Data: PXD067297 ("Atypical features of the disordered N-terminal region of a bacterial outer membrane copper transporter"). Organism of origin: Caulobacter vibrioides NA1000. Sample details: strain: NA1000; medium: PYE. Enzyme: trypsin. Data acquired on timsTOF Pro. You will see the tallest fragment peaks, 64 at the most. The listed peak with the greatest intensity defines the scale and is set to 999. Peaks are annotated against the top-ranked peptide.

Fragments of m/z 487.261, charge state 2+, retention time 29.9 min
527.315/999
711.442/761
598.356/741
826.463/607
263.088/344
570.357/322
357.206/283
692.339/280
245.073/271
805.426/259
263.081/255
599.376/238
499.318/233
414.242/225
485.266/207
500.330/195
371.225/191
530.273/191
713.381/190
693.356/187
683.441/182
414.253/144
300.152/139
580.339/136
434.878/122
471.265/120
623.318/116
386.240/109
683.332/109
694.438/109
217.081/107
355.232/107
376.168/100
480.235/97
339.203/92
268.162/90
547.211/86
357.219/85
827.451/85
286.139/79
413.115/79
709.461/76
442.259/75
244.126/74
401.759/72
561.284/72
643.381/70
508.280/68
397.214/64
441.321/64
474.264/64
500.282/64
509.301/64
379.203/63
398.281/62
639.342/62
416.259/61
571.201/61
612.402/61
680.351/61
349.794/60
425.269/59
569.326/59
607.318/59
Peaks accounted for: 527.32: b5; 711.44: b7; 598.36: b6; 826.46: b8; 263.09: y2; 570.36: a6; 245.07: y2-H2O; 414.24: b4; 683.44: a7; 580.34: b6-H2O; 386.24: a4; 355.23: int LGIA; 376.17: y3; 339.20: b3-H2O; 357.22: b3; 286.14: int DLG; 244.13: b2; 397.21: b4-NH3; 509.30: b5-H2O
Peptide candidates:
  KDLGIALDE | almost certain
Mods: none
Elemental formula: C42H72N10O16
Theoretical neutral mass: 972.5128 Da
Explained intensity: 50%
Cleavages seen: 7 of 8
Species: Caulobacter vibrioides
Measured neutral mass: 972.507 Da
Termini: one end was not made by the enzyme
Order not fixed by the main ion series: K1-D2